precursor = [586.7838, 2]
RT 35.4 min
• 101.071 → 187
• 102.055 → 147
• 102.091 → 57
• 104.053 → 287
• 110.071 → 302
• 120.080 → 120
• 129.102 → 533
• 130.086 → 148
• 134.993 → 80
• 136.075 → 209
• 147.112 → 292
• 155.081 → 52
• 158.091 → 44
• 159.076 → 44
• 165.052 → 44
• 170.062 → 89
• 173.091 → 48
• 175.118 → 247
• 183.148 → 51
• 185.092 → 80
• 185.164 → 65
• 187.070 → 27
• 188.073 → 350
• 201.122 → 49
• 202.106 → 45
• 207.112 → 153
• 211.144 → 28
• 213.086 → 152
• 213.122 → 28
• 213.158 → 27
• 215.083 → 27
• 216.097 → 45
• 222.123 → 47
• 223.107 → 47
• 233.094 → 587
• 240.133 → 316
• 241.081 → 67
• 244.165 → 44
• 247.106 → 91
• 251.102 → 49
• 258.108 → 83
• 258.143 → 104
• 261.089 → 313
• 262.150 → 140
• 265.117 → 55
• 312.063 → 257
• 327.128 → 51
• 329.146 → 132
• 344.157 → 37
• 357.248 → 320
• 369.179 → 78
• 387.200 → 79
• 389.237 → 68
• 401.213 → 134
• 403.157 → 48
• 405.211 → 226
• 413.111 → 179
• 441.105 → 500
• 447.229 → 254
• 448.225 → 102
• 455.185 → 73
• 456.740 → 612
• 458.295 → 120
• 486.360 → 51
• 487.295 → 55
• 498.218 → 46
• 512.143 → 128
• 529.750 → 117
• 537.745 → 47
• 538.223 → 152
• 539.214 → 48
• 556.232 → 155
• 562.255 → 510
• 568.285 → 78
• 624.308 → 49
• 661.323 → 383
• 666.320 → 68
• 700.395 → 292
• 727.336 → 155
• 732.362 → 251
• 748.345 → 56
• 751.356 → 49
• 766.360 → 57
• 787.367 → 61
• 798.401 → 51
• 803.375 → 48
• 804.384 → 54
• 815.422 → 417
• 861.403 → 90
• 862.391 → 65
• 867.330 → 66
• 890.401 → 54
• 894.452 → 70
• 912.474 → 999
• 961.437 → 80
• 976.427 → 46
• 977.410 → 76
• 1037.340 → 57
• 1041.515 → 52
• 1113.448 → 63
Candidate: MEPDNQTPLK
Match confidence: firm, 99%
Modified residues: none; Cleavages seen: 7 of 9; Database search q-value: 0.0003; Neutral mass: 1171.553 Da; Order not shown by the fragments: N5-Q6, P8-L9
Fragment matches: 101.071 [imm Q]; 102.055 [imm E]; 104.053 [imm M]; 129.102 [y1-H2O]; 130.086 [y1-NH3]; 147.112 [y1]; 233.094 [a2]; 261.089 [b2]; 327.128 [int(PDN)]; 344.157 [int(NQT)]; 357.248 [y3]; 448.225 [y8-NH3²⁺]; 455.185 [int(PDNQ)]; 456.740 [y8²⁺]; 458.295 [y4]; 556.232 [int(PDNQT)]; 700.395 [y6]; 798.401 [y7-NH3]; 815.422 [y7]; 912.474 [y8]; 1041.515 [y9]

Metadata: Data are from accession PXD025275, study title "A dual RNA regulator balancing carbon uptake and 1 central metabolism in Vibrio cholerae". Biological source: Vibrio cholerae O1 biovar El Tor str. N16961. Sample details: material: cell lysate immunoprecipitate; genotype: wild type with SPA-tagged vcdP over-expression plasmid; treatment: anti-FLAG pull-down; medium: LB; time: mid-log phase. Peptides were produced with trypsin as the protease. MS2 spectra: HCD, acquired on Q Exactive Plus.